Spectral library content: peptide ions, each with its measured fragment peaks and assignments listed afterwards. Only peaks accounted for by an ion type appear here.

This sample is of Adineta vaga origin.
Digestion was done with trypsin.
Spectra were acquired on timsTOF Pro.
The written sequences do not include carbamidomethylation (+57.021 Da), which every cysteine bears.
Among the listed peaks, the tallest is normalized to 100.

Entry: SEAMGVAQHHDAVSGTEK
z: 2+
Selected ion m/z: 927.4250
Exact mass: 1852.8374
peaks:
{276.156, 17} y2
{377.209, 16} y3
{458.172, 23} b5-H2O
{476.183, 25} b5
{521.253, 21} y5
{575.252, 32} b6
{620.331, 18} y6
{691.364, 32} y7
{718.342, 27} y14^2+
{775.352, 22} y15-NH3^2+
{780.849, 23} b16-H2O^2+
{806.394, 41} y8
{819.391, 65} y16^2+
{854.379, 28} b17^2+
{911.399, 33} b9
{918.431, 57} prec-H2O^2+
{918.923, 100} prec-NH3^2+
{943.453, 44} y9
{1080.511, 20} y10
{1163.491, 15} b11
Assignment confidence: high, 99%

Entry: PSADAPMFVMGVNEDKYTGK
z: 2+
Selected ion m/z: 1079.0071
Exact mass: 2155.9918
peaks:
{371.157, 50} b4
{424.184, 20} b5-H2O
{442.194, 100} b5
{468.247, 22} y4
{596.340, 28} y5
{801.366, 64} y14-NH3^2+
{817.353, 51} b8
{858.412, 30} y15^2+
{858.915, 38} y15^2+ M+1
{893.928, 59} y16^2+
{916.423, 55} b9
{954.457, 19} y8
{1030.478, 19} y19^2+
{1047.465, 22} b10
{1069.999, 21} prec-H2O^2+
{1070.500, 47} prec-NH3^2+
{1110.544, 50} y10
{1241.580, 31} y11
Assignment confidence: high, 99%